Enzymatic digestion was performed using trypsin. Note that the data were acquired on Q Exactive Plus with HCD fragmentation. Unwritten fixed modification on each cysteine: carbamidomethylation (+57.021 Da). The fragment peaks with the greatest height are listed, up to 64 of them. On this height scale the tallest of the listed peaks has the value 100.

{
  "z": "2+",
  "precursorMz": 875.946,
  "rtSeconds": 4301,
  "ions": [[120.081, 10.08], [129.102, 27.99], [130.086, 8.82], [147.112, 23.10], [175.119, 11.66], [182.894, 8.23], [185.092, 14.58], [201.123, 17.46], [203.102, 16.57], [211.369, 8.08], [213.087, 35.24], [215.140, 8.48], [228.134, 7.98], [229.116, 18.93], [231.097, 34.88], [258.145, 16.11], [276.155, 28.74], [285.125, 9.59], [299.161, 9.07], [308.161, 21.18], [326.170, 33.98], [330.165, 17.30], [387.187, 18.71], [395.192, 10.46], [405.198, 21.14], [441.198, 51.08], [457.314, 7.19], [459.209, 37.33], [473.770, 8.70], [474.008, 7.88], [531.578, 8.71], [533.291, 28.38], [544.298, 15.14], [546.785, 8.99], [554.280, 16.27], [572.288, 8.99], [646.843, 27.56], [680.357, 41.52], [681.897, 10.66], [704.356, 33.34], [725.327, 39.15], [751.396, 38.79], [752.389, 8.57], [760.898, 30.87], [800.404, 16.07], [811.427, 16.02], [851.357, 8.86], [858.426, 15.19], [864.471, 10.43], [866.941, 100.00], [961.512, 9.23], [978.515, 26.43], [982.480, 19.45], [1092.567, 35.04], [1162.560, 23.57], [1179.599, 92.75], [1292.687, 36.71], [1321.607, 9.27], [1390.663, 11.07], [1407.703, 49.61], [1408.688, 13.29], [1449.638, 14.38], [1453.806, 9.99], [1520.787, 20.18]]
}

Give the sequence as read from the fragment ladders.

Precursor record: m/z 875.946 | charge 2+ | neutral mass 1749.877 Da.

y series, read from the C-terminus, starting from water plus a proton (19.018):
y1 147.112: +128.094 = K
y2 276.155: +129.043 = E
y3 405.198: +129.043 = E
y4 533.291: +128.093 = K
y5 680.357: +147.066 = F
y6 751.396: +71.039 = A
y7 864.471: +113.075 = L/I
y8 978.515: +114.044 = N
y9 1092.567: +114.052 = N
y10 1179.599: +87.032 = S
y11 1292.687: +113.088 = L/I
y12 1407.703: +115.016 = D
y13 1520.787: +113.084 = L/I
Delta (MH+ - last y): 230.10 = a gap that may be E + T, or M + V (this step gives no order)

The b series is read from the N-terminus and starts from a proton (1.007):
b2 231.097: +230.090 = a gap that may be E + T, or M + V (this step gives no order)
b4 459.209: +228.112 = a gap that may be D + L/I, or E + V, or M + P (this step gives no order)
b5 572.288: +113.079 = L/I

The steps fix <230.090>LDLSNNLAFKEEK, where a mass stands for residues that they leave open. Leu and Ile weigh the same, so both are written L.

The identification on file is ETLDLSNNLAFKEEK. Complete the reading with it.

- ET: calculated 230.090, observed 230.090
Whole peptide: calculated 1749.878 Da, measured 1749.877.

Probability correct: 0.99
What each peak is: precursor-H2O++ at 866.941 | y(10)+ at 1179.599 | b(4)-H2O+ at 441.198 | y(12)+ at 1407.703 | y(5)+ at 680.357 | y(6)+ at 751.396 | b(4)+ at 459.209 | y(11)+ at 1292.687 | b(2)-H2O+ at 213.087 | y(9)+ at 1092.567 | b(2)+ at 231.097 | b(3)-H2O+ at 326.170 | y(12)++ at 704.356 | y(13)++ at 760.898 | y(2)+ at 276.155 | y(4)+ at 533.291 | y(1)-H2O+ at 129.102 | y(11)++ at 646.843 | y(8)+ at 978.515 | y(10)-NH3+ at 1162.560 | y(1)+ at 147.112 | y(3)+ at 405.198 | y(13)+ at 1520.787 | b(9)-H2O+ at 982.480 | int(LD) at 229.116 | y(3)-H2O+ at 387.187 | int(LS) at 201.123 | int(TLD) at 330.165 | a(2)+ at 203.102 | b(5)-H2O+ at 554.280 | y(2)-H2O+ at 258.145 | y(14)++ at 811.427 | a(5)+ at 544.298 | y(12)-NH3+ at 1390.663 | y(7)+ at 864.471 | immonium F at 120.081 | y(9)++ at 546.785 | b(5)+ at 572.288 | y(1)-NH3+ at 130.086 | y(13)-NH3++ at 752.389 | int(TL) at 215.140 | int(NL) at 228.134